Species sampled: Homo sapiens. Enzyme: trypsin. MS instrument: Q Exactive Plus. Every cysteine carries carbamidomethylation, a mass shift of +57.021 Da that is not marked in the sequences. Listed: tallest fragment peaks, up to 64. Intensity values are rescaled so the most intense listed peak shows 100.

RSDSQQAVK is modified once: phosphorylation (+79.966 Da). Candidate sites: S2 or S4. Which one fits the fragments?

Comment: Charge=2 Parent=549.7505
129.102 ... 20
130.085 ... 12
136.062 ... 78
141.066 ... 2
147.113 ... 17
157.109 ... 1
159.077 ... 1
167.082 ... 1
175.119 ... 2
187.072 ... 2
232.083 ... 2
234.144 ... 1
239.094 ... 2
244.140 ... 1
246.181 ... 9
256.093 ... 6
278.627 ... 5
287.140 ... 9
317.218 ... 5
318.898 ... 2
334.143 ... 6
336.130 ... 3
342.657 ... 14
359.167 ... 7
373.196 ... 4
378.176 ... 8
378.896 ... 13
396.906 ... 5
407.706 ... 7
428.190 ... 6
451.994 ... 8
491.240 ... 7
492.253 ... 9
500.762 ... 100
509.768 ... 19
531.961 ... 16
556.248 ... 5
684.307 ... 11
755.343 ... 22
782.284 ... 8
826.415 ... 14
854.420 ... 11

The position is S4, as in RSDS[+79.9663]QQAVK. A modification at S4 accounts for b2 at 244.140 and b3 at 359.167, whereas one at S2 does not.

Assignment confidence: 98%
What each peak is:
129.102 → y1-H2O
130.085 → y1-NH3
147.113 → y1
244.140 → b2
246.181 → y2
278.627 → b5-H3PO4^2+
317.218 → y3
342.657 → b6-H3PO4^2+
359.167 → b3
378.176 → b7-H3PO4^2+
500.762 → precursor-H3PO4^2+
556.248 → b5-H3PO4
684.307 → b6-H3PO4
755.343 → b7-H3PO4
782.284 → b6